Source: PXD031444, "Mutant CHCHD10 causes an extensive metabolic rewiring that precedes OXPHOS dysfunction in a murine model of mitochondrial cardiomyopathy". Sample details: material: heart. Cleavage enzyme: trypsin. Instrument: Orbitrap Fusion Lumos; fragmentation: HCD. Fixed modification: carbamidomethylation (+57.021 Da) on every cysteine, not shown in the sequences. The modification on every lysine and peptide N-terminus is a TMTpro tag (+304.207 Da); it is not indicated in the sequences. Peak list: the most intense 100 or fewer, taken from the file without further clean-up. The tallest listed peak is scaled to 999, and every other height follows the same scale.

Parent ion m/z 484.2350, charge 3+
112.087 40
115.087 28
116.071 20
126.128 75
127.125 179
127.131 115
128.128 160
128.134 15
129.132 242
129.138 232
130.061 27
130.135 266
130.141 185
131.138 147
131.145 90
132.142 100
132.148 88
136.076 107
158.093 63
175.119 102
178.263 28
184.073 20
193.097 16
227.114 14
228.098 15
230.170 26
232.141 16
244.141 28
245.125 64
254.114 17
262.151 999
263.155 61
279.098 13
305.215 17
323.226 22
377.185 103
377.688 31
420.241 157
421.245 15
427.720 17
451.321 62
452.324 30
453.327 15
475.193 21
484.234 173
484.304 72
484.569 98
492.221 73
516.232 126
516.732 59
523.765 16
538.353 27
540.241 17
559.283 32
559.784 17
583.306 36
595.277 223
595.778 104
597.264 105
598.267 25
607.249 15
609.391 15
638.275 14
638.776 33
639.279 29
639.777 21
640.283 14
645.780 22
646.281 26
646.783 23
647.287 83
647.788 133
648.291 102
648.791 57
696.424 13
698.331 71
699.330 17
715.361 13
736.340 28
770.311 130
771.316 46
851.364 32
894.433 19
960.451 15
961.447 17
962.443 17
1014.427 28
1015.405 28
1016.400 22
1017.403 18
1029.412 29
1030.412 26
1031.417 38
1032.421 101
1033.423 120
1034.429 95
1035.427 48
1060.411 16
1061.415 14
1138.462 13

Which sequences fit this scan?
DYDRGYDSR (near certain, 99%)

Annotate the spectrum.
m/z 112.087: immonium R-17
m/z 126.128: tag reporter
m/z 127.125: tag reporter
m/z 127.131: tag reporter
m/z 128.128: tag reporter
m/z 128.134: tag reporter
m/z 129.132: tag reporter
m/z 129.138: tag reporter
m/z 130.135: tag reporter
m/z 130.141: tag reporter
m/z 131.138: tag reporter
m/z 131.145: tag reporter
m/z 132.142: tag reporter
m/z 132.148: tag reporter
m/z 136.076: immonium Y
m/z 158.093: y1-17
m/z 175.119: y1
m/z 244.141: y2-18
m/z 245.125: y2-17
m/z 262.151: y2
m/z 263.155: y2 13C
m/z 279.098: int. YD
m/z 305.215: intact tag
m/z 420.241: b1
m/z 421.245: b1 13C
m/z 427.720: b4^2
m/z 484.234: precursor^3
m/z 484.569: precursor^3 13C
m/z 492.221: int. YDRG
m/z 516.232: y8^2
m/z 516.732: y8^2 13C
m/z 540.241: y4
m/z 583.306: b2
m/z 595.277: b7^2
m/z 595.778: b7^2 13C
m/z 597.264: y5
m/z 598.267: y5 13C
m/z 698.331: b3
m/z 699.330: b3 13C
m/z 736.340: y6-17
m/z 851.364: y7-17
m/z 894.433: b5-17
m/z 1014.427: y8-17

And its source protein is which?
Eukaryotic translation initiation factor 4B (Eif4b, Q8BGD9), residues 265 to 273.